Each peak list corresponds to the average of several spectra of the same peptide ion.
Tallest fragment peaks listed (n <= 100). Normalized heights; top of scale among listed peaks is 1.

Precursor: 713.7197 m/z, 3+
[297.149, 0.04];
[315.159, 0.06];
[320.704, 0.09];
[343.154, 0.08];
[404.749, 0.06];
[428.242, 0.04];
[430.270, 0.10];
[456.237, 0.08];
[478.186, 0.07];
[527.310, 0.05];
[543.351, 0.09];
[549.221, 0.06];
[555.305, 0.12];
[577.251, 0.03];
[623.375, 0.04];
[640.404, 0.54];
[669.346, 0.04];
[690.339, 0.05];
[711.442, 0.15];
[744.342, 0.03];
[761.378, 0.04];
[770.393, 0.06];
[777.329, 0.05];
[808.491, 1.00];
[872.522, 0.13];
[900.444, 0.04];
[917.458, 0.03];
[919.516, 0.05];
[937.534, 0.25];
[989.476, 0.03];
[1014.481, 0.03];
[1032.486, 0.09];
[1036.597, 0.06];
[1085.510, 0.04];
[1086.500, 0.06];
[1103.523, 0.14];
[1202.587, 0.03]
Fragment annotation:
430.27: y4
543.35: y5
640.40: y6
320.70: y6 2+
711.44: y7
808.49: y8
404.75: y8 2+
937.53: y9
1036.60: y10
343.15: b4
456.24: b5
555.31: b6
669.35: b7
770.39: b8
917.46: b9
1032.49: b10
1103.52: b11
1202.59: b12
623.38: y6-NH3
919.52: y9-H2O
1014.48: b10-H2O
1085.51: b11-H2O
1086.50: b11-NH3
315.16: a4
428.24: a5
527.31: a6
478.19: NTFD internal
Sequence: ADGVLVNTFDAVEPAPLAALR
Match confidence: 99%
Competing matches: -
Modified residues: none; Molecular formula: C96H155N25O30; Share of listed intensity explained: 87%; Backbone bonds with an ion: 14 of 20

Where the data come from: Organism of origin: Zea mays. MS2 fragmentation method: CID.